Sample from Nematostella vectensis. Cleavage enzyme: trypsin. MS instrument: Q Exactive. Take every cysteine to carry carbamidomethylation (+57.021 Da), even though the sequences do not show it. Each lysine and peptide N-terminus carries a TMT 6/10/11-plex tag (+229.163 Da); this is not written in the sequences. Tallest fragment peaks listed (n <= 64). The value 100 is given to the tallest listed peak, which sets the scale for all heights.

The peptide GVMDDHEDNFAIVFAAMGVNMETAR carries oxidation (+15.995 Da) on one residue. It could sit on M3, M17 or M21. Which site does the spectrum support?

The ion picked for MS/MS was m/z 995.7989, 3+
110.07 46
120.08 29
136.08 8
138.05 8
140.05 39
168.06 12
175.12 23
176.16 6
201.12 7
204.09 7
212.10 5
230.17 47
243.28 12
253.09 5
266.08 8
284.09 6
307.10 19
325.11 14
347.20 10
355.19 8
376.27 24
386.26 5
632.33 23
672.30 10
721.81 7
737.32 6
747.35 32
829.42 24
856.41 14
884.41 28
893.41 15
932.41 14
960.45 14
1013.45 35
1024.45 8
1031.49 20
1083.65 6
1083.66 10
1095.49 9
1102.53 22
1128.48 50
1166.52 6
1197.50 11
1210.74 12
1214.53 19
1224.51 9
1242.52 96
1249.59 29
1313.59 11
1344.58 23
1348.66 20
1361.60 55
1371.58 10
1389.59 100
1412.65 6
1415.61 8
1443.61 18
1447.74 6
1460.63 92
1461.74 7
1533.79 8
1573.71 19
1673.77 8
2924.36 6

Modification site M21, peptide GVMDDHEDNFAIVFAAMGVNM(ox)ETAR. Take y6 at 737.32 and y8 at 893.41: this evidence fits M21 and not M17. Placement on M21 fits b9 at 1242.52, b10 at 1389.59 and b11 at 1460.63; placement on M3 does not.

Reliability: very strong
Annotation:
110.07 imm H
120.08 imm F
175.12 y1
230.17 tag ion
253.09 internal DH
347.20 y3
386.26 b2
632.33 b4
721.81 b11-H2O++
737.32 y6
747.35 b5
829.42 y8-CH4SO
856.41 a6
884.41 b6
893.41 y8
960.45 y9-CH4SO
1013.45 b7
1024.45 y9
1031.49 y10-CH4SO
1095.49 y10
1102.53 y11-CH4SO
1128.48 b8
1166.52 y11
1214.53 a9
1224.51 b9-H2O
1242.52 b9
1249.59 y12-CH4SO
1313.59 y12
1348.66 y13-CH4SO
1361.60 b23-H2O++
1371.58 b10-H2O
1389.59 b10
1412.65 y13
1443.61 b11-NH3
1460.63 b11
1461.74 y14-CH4SO
1573.71 b12